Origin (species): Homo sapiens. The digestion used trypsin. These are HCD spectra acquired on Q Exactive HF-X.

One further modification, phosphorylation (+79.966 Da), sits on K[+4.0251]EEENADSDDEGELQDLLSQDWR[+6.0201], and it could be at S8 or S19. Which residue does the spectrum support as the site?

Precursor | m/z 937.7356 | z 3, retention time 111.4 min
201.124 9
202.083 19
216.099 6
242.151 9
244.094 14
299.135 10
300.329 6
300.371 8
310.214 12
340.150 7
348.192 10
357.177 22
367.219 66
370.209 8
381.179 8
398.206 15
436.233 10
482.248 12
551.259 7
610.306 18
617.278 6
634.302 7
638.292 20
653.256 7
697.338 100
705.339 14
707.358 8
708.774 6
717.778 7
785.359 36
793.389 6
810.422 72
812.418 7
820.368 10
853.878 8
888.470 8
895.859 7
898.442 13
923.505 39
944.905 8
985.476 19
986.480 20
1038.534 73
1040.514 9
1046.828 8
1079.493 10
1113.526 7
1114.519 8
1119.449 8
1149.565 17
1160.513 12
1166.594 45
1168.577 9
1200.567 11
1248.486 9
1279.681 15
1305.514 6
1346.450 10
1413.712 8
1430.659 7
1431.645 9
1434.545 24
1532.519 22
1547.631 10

Answer: S8 (K[+4.0251]EEENADS[+79.9663]DDEGELQDLLSQDWR[+6.0201]). The fragment evidence, y5 at 697.338, y6 at 810.422 and y8 at 1038.534, agrees with S8 but not with S19.

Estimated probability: 0.99
Assigned peaks:
| m/z | ion |
|---|---|
| 367.219 | y2 |
| 482.248 | y3 |
| 610.306 | y4 |
| 697.338 | y5 |
| 810.422 | y6 |
| 923.505 | y7 |
| 1038.534 | y8 |
| 1166.594 | y9 |
| 1279.681 | y10 |
| 634.302 | b5 |
| 705.339 | b6 |
| 820.368 | b7 |
| 1346.450 | b11 |
| 1532.519 | b13 |
| 793.389 | y6-NH3 |
| 1149.565 | y9-NH3 |
| 617.278 | b5-NH3 |
| 1119.449 | b10-H3PO4 |
| 1248.486 | b11-H3PO4 |
| 1305.514 | b12-H3PO4 |
| 653.256 | b12-H3PO4^2 |
| 1434.545 | b13-H3PO4 |
| 717.778 | b13-H3PO4^2 |
| 1547.631 | b14-H3PO4 |
| 895.859 | b16-H3PO4^2 |
| 201.124 | int. LS |
| 216.099 | int. SQ |
| 242.151 | int. LQ |
| 244.094 | int. EN |
| 357.177 | int. LQD |